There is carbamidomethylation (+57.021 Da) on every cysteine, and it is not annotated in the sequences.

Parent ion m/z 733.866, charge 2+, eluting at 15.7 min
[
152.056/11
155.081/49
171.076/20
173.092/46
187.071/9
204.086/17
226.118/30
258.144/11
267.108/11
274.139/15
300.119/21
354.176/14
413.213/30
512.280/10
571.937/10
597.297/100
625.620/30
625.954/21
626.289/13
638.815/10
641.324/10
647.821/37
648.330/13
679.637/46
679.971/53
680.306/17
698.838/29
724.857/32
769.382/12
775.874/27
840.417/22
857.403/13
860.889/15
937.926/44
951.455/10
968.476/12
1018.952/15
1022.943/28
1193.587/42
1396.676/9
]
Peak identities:
413.213  y3 +HEK
512.280  y4 +V
641.324  y5 +E
769.382  y6 +Q
840.417  y7 +A
968.476  y8 +Q
1193.587  y10 +PQ
597.297  y10++
647.821  y11++ +T
173.092  b2 +TA
274.139  b3 +T
258.144  y2-H2O
951.455  y8-NH3
638.815  y11-H2O++
155.081  b2-H2O
724.857  precursor-H2O++
226.118  int PQ
267.108  int HE
354.176  int PQQ
Best hit: TATPQQAQEVHEK [0.99]
Molecular formula: C61H99N19O23
Intensity explained: 52%
Bonds covered: 8 of 12
Residues the ladder does not order: T1-A2, P4-Q5, H11-K13

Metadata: Proteolysis was carried out with trypsin. MS2 fragmentation method: HCD.